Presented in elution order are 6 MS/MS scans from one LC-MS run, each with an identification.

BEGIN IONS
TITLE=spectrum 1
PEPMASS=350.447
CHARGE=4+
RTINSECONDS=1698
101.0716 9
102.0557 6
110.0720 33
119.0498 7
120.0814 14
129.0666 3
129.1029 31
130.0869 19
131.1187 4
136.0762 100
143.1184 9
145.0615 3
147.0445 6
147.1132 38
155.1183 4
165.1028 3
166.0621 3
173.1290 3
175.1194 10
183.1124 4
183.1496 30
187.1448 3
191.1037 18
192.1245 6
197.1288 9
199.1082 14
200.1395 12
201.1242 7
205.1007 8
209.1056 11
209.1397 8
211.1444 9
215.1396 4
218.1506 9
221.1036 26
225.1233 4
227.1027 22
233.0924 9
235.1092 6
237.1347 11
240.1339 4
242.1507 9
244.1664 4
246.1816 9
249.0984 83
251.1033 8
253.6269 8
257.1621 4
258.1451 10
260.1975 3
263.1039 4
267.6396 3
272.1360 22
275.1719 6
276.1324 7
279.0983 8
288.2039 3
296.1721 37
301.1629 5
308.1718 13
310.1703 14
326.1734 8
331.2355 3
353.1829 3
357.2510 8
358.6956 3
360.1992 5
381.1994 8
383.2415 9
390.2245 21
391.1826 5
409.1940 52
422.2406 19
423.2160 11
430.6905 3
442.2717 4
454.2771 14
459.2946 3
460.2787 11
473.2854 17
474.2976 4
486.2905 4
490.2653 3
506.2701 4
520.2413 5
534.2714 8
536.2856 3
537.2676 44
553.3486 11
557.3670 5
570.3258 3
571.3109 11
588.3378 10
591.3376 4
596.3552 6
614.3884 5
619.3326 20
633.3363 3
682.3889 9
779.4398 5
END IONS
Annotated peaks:
* 147.1132 = y1
* 246.1816 = y2
* 383.2415 = y3
* 192.1245 = y3++
* 454.2771 = y4
* 553.3486 = y5
* 682.3889 = y6
* 779.4398 = y7
* 390.2245 = y7++
* 272.1360 = b2
* 409.1940 = b3
* 205.1007 = b3++
* 253.6269 = b4++
* 619.3326 = b5
* 310.1703 = b5++
* 358.6956 = b6++
* 423.2160 = b7++
* 129.1029 = y1-H2O
* 130.0869 = y1-NH3
* 486.2905 = y9-H2O++
* 391.1826 = b3-H2O
* 301.1629 = b5-H2O++
* 381.1994 = a3
* 591.3376 = a5
* 308.1718 = int VAH
* 326.1734 = int PEV
* 534.2714 = int PEVAH
* 633.3363 = int PEVAHV
* 102.0557 = immonium E
* 110.0720 = immonium H
Possible sequences:
#1 RDHPLPEVAHVK via the M+1 peak (90%)
#2 SLPRHQLLC(cam)FK (5%)
The fragments do not clearly separate these candidates.

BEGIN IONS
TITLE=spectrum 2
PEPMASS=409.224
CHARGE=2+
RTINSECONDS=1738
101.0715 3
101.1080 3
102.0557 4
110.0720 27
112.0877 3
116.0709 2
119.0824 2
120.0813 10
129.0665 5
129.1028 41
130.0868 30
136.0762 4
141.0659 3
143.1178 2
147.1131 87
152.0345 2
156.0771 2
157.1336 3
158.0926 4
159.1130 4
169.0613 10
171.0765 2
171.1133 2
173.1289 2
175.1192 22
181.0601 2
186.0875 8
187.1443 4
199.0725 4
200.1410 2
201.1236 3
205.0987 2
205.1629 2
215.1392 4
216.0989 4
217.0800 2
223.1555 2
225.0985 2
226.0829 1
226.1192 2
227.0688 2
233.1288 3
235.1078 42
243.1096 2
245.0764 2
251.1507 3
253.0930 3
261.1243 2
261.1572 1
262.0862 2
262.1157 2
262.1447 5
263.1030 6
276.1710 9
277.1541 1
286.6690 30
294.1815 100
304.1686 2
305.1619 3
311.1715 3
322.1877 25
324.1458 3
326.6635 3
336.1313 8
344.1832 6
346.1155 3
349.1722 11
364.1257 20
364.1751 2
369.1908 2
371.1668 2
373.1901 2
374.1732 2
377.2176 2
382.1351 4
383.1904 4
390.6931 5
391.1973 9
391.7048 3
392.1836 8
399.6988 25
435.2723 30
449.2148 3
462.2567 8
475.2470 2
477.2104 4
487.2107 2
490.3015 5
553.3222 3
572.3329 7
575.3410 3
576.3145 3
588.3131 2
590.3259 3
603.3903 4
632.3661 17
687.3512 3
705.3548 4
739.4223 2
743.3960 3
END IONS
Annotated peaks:
* 147.1131 = y1
* 349.1722 = y3
* 462.2567 = y4
* 575.3410 = y5
* 632.3661 = y6
* 186.0875 = b2
* 243.1096 = b3
* 129.1028 = y1-H2O
* 130.0868 = y1-NH3
* 743.3960 = y7-NH3
* 169.0613 = b2-NH3
* 225.0985 = b3-H2O
* 226.0829 = b3-NH3
* 158.0926 = a2
* 101.0715 = immonium Q
* 101.1080 = immonium K
Possible sequences:
#1 GQGLLSDK (99%)
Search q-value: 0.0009
Protein's organism: Homo sapiens

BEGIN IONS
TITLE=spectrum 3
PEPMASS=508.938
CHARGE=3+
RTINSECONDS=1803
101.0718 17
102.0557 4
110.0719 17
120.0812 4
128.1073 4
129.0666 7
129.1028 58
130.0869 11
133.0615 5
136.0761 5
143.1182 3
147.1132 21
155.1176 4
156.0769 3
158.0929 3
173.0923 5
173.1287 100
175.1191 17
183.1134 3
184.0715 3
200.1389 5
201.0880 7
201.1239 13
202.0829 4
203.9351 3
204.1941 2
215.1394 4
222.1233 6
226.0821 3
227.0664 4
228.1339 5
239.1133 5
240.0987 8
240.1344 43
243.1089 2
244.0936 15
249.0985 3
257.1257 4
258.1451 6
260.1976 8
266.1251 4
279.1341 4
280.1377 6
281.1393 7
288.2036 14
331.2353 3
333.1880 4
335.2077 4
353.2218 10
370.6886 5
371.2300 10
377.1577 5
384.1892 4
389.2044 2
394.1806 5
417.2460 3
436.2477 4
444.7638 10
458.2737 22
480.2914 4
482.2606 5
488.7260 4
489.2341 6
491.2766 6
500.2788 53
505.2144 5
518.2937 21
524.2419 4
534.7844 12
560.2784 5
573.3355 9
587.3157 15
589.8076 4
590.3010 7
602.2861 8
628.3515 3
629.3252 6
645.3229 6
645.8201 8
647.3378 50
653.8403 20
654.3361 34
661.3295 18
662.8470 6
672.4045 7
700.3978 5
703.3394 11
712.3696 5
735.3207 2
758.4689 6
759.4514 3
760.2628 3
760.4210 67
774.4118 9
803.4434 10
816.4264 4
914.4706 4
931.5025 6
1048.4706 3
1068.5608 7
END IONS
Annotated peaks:
* 147.1132 = y1
* 260.1976 = y2
* 331.2353 = y3
* 573.3355 = y5
* 672.4045 = y6
* 803.4434 = y7
* 931.5025 = y8
* 1068.5608 = y9
* 534.7844 = y9++
* 662.8470 = y11++
* 712.3696 = y12++
* 201.1239 = b2
* 129.1028 = y1-H2O
* 130.0869 = y1-NH3
* 914.4706 = y8-NH3
* 590.3010 = y10-NH3++
* 654.3361 = y11-NH3++
* 183.1134 = b2-H2O
* 173.1287 = a2
* 394.1806 = int QQH
* 101.0718 = immonium Q
* 110.0719 = immonium H
Possible sequences:
#1 TVQQHQMVNQALK (99%)
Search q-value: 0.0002
Protein's organism: Homo sapiens

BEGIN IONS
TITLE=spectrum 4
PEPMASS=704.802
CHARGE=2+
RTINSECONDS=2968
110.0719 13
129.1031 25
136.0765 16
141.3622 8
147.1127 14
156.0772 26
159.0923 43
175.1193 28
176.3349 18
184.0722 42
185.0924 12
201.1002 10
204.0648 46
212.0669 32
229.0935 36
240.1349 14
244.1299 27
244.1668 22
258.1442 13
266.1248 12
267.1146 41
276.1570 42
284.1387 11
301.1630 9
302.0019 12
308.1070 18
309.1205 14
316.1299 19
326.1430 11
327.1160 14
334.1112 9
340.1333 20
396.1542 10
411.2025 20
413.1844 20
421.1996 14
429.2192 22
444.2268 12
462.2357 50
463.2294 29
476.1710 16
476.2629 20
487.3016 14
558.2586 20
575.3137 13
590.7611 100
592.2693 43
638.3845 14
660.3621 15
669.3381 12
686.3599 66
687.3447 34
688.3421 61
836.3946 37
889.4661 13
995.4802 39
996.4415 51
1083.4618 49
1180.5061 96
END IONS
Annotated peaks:
* 175.1193 = y1
* 463.2294 = y4
* 592.2693 = y5
* 836.3946 = y7
* 996.4415 = y8
* 1083.4618 = y9
* 1180.5061 = y10
* 590.7611 = y10++
* 229.0935 = b2
* 326.1430 = b3
* 413.1844 = b4
* 687.3447 = y6-H2O
* 212.0669 = b2-NH3
* 309.1205 = b3-NH3
* 396.1542 = b4-NH3
* 201.1002 = a2
Possible sequences:
#1 NNPSC(cam)MLESSNR (99%)
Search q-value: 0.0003
Protein's organism: Homo sapiens

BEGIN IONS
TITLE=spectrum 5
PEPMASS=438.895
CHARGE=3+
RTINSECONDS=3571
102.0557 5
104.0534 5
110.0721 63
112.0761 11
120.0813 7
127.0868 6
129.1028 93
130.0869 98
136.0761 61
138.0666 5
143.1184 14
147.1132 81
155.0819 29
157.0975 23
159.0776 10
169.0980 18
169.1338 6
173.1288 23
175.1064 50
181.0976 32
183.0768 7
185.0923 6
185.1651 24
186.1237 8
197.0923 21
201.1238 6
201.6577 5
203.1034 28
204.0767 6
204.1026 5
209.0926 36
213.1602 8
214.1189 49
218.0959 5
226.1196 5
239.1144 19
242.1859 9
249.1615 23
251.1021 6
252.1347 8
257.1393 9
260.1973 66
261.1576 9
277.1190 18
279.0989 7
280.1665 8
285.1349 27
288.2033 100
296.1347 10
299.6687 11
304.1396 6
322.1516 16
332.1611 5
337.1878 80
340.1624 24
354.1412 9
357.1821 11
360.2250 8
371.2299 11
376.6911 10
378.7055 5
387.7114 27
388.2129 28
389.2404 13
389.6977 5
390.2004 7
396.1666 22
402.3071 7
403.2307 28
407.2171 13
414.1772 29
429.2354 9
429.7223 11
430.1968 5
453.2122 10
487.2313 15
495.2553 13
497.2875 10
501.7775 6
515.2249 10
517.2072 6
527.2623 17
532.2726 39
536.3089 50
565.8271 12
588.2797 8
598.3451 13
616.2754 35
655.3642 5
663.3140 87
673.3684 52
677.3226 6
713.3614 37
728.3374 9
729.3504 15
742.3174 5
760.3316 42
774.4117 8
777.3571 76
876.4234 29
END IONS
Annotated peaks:
* 147.1132 = y1
* 261.1576 = y2
* 360.2250 = y3
* 497.2875 = y4
* 299.6687 = y5++
* 713.3614 = y6
* 357.1821 = y6++
* 876.4234 = y7
* 495.2553 = y8++
* 129.1028 = y1-H2O
* 130.0869 = y1-NH3
* 430.1968 = y7-NH3++
* 209.0926 = b2-H2O
* 102.0557 = a1
* 354.1412 = int DTH
* 453.2122 = int DTHV
* 517.2072 = int YDTH
* 110.0721 = immonium H
* 136.0761 = immonium Y
Possible sequences:
#1 EPVLYDTHVNK (99%)
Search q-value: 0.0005
Protein's organism: Homo sapiens

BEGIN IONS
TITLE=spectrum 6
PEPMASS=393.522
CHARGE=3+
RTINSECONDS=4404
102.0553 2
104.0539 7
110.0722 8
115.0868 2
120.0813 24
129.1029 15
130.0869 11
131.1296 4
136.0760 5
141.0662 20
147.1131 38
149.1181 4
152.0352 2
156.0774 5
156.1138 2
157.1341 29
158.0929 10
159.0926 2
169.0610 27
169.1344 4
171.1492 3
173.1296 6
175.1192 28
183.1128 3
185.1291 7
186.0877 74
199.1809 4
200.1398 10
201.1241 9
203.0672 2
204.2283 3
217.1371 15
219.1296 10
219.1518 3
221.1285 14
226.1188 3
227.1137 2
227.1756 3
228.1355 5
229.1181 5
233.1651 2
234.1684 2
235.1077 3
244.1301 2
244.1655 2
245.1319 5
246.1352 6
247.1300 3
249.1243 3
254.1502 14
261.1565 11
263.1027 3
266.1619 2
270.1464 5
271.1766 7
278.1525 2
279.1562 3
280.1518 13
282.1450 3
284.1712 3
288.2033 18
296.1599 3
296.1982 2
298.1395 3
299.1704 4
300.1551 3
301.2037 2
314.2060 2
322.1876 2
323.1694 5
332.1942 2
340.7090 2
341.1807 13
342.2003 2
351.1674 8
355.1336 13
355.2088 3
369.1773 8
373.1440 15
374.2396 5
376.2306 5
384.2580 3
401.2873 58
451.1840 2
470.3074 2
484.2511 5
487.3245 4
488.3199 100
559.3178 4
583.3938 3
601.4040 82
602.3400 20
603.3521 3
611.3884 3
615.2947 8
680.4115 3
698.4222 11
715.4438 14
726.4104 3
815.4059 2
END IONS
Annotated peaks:
* 147.1131 = y1
* 284.1712 = y2
* 355.2088 = y3
* 484.2511 = y4
* 615.2947 = y5
* 815.4059 = y7
* 249.1243 = b2
* 451.1840 = b4
* 129.1029 = y1-H2O
* 130.0869 = y1-NH3
* 266.1619 = y2-H2O
* 221.1285 = a2
* 102.0553 = immonium E
* 104.0539 = immonium M
* 110.0722 = immonium H
* 120.0813 = immonium F
Possible sequences:
#1 TFDSIMEAHK (90%)
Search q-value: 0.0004
Protein's organism: Homo sapiens

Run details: Derived from Homo sapiens. Left ventricular myocardial biopsies from patients with aortic valve stenosis, mitral valve regurgitation and healthy donor hearts were profiled by label-free proteomics to find disease- and sex-specific protein changes. Individual samples were measured on an Orbitrap Fusion, and a pooled reference peptide mix from all groups was measured on a Q Exactive HF-X. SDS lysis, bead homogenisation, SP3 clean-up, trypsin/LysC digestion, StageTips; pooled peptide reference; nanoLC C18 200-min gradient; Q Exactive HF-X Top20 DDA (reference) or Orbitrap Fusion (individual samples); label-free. Sample conditions: run type: pooled QC; method: Q Exactive HF-X, label-free data-dependent acquisition, unfractionated. Protease for the digest: trypsin. MS/MS fragmentation: HCD.